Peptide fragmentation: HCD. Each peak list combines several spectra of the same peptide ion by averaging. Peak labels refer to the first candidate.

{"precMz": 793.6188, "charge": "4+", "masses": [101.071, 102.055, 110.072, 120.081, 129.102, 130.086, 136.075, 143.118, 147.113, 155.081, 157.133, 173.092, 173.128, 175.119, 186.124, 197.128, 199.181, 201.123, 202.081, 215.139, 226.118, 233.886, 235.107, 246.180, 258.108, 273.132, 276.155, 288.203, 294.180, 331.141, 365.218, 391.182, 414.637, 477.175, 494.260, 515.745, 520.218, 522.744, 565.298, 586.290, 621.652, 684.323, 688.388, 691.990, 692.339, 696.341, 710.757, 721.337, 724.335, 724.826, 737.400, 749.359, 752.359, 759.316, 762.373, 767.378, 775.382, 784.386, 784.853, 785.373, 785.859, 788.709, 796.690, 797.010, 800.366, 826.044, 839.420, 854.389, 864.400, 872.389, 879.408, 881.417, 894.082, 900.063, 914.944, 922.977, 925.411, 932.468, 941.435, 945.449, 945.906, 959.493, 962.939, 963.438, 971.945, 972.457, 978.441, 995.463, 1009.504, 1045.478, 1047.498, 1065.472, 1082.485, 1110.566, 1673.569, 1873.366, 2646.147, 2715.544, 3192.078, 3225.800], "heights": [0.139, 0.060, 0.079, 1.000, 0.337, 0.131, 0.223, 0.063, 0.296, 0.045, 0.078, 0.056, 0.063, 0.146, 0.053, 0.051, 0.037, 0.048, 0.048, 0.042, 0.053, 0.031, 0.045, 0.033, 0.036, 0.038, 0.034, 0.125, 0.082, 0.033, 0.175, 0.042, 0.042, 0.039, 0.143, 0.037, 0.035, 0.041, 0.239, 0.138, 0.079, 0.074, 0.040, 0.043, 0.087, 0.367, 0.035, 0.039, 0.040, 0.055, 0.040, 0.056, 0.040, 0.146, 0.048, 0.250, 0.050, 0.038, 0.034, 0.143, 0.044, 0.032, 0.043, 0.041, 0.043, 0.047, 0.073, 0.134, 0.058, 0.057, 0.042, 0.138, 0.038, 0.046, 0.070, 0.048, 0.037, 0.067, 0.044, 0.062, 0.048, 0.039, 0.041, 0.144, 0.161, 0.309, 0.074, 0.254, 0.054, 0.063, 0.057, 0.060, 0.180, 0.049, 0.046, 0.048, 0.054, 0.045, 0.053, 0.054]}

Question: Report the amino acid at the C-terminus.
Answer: Lysine (K).

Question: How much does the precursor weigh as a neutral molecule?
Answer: 3170.446 Da, i.e. (m/z − 1.00728) × 4.

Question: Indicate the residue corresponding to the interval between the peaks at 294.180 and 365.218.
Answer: The gap equals 71.038 and corresponds to alanine (A), which has a residue mass of 71.037.

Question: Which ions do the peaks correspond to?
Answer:
y(1)	147.113
y(2)	294.180
y(3)	365.218
y(4)	494.260
y(5)	565.298
y(6)	696.341
y(7)	767.378
y(8)	881.417
y(9)	995.463
y(10)	1082.485
b(7)	759.316
b(8)	872.389
b(10)^2+	522.744
b(16)^2+	879.408
b(17)^2+	914.944
b(18)^2+	971.945
b(19)^2+	1045.478
b(23)^3+	826.044
y(1)-H2O	129.102
y(1)-NH3	130.086
y(7)-H2O	749.359
y(8)-NH3	864.400
y(9)-NH3	978.441
y(10)-NH3	1065.472
b(8)-H2O	854.389
b(9)-H2O	925.411
b(18)-H2O^2+	962.939
b(18)-NH3^2+	963.438
a(1)	102.055
a(2)	173.092
internal TV-CO	173.128
internal TV	201.123
internal SN	202.081
internal FS	235.107
internal QE	258.108
imm Q	101.071
imm F	120.081
b(18)^2+ iso1	972.457

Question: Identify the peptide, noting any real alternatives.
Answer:
1. EADEKDAIATVNKQEDANFSNNAMAEAFK (99%)

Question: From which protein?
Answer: Small ribosomal subunit protein bS1 (rpsA, P0AG67), residues 524 to 552.

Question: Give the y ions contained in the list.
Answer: y1, y2, y3, y4, y5, y6, y7, y8, y9 and y10.

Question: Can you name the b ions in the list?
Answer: b7, b8, b10, b16, b17, b18, b19 and b23.